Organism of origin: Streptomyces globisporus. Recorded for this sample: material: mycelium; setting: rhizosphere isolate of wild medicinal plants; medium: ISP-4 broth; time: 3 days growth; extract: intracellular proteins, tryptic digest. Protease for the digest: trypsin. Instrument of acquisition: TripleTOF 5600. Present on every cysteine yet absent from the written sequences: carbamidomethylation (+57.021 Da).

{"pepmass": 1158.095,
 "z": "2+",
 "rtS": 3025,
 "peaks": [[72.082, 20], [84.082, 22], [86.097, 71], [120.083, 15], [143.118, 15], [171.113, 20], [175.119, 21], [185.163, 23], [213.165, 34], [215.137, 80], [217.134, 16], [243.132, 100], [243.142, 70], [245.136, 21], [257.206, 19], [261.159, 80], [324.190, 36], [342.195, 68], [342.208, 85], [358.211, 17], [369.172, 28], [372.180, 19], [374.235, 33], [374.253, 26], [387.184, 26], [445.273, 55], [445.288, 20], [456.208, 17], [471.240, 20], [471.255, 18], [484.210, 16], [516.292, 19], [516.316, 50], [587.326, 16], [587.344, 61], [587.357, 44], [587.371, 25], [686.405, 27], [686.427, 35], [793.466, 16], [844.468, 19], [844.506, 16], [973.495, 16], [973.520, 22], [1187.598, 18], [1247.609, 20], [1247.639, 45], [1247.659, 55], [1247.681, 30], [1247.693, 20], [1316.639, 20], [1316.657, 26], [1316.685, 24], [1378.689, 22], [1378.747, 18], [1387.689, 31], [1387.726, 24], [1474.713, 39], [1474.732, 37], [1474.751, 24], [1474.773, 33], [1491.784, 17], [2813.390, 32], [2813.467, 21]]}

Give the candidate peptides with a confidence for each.
EIVLESGLSAEDVESAVAAALGGK
Probability correct: 99%

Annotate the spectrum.
72.082  imm V
86.097  imm L/I
215.137  a2+
243.132  b2+
243.142  y3-H2O+
261.159  y3+
324.190  b3-H2O+
342.208  b3+
374.235  y4+
387.184  internal LESG
445.273  y5+
516.316  y6+
587.357  y7+
686.427  y8+
844.468  y10+
973.520  y11+
1187.598  y13+
1316.657  y14+
1387.689  y15+
1474.732  y16+

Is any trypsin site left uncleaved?
Missed cleavages: none.

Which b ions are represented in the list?
b2 and b3.

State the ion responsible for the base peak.
m/z 243.132 is assigned as b2+, that is, the first 2 residues (EI), charge 1+.

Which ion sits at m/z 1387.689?
For m/z 1387.689, the assignment is y15+: the last 15 residues (AEDVESAVAAALGGK), charge 1+.